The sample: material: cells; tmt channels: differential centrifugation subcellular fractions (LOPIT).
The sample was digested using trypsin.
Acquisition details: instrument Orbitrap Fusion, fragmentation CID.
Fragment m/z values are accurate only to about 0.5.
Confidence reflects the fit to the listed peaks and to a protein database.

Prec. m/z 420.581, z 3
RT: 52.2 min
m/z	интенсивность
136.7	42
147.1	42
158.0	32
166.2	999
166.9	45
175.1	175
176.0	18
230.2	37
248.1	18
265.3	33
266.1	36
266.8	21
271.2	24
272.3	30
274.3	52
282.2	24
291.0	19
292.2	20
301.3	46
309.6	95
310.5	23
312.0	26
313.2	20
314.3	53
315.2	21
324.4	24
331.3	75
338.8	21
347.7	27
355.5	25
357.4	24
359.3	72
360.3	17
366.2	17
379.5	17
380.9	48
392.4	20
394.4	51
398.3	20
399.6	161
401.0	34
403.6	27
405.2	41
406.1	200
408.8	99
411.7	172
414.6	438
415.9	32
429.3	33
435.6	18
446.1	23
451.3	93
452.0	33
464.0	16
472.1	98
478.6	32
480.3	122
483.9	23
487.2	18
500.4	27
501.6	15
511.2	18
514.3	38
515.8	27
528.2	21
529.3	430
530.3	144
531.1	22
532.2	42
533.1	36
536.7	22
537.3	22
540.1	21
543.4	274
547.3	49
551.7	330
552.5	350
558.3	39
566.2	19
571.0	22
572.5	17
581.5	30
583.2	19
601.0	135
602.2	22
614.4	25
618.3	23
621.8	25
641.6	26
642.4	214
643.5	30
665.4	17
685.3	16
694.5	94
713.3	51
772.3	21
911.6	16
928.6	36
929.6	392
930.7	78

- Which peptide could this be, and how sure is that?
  {"[TMT6plex]-ELGIATDRR": 0.99}

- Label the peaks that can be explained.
  166.2 is y2++; 175.1 is y1; 274.3 is y4++; 309.6 is y5++; 314.3 is y2-NH3; 359.3 is b1; 360.3 is b1 isotope; 414.6 is parent-H2O+++; 429.3 is y3-NH3; 451.3 is y8++; 529.3 is b3; 530.3 is b3 isotope; 543.4 is b8++; 547.3 is y4; 618.3 is y5; 642.4 is b4; 643.5 is b4 isotope; 929.6 is b7; 930.7 is b7 isotope

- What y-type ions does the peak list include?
  y1, y2, y4, y5 and y8.

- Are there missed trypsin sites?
  Missed cleavages: 1; C-terminal to R8.

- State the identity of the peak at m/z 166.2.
  m/z 166.2: y2++, the last 2 residues (RR), charge 2+.